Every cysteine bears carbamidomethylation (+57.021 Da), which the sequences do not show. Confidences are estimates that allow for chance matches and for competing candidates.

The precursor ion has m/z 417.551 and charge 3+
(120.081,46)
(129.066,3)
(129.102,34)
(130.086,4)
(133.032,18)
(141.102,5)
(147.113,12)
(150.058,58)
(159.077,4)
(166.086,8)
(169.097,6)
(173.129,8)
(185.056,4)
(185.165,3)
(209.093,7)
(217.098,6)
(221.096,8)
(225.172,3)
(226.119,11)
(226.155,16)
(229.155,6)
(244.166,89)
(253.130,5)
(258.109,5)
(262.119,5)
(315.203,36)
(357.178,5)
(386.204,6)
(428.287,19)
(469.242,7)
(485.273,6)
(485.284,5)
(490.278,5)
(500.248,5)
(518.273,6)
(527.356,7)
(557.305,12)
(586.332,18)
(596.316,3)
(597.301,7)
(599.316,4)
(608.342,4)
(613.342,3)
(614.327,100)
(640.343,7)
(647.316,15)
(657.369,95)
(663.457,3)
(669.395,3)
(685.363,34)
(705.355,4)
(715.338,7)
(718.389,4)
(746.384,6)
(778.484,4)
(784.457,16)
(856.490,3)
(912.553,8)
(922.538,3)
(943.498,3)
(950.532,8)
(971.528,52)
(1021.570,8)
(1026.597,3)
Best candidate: NDAGDDKKKLF [probable, 90%]
PTMs: none | Formula: C54H87N15O19 | Calculated mass: 1249.6303 Da | Intensity explained: 8% | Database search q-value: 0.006 | Protein match: ATP synthase subunit alpha, mitochondrial (atp-1, Q9XXK1) | Residues: 218-228
Ions assigned:
* 120.081 = imm(F)
* 1021.570 = y(9)
* 950.532 = y(8)
* 166.086 = y(1)
* 778.484 = y(6)
* 663.457 = y(5)

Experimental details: The sample analysed here came from Caenorhabditis elegans. The study asks whether the disordered C-terminal domain of the synaptonemal complex protein SYP-4 carries phosphorylation sites that regulate meiotic crossovers in C. elegans. HA-tagged SYP-4 was immunoprecipitated from meiotic nuclei of synchronised young adults (three biological replicates; two trypsin-digested, one chymotrypsin-digested) and analysed for phosphosites. There are no treatment or genotype comparisons. The protease used was chymotrypsin.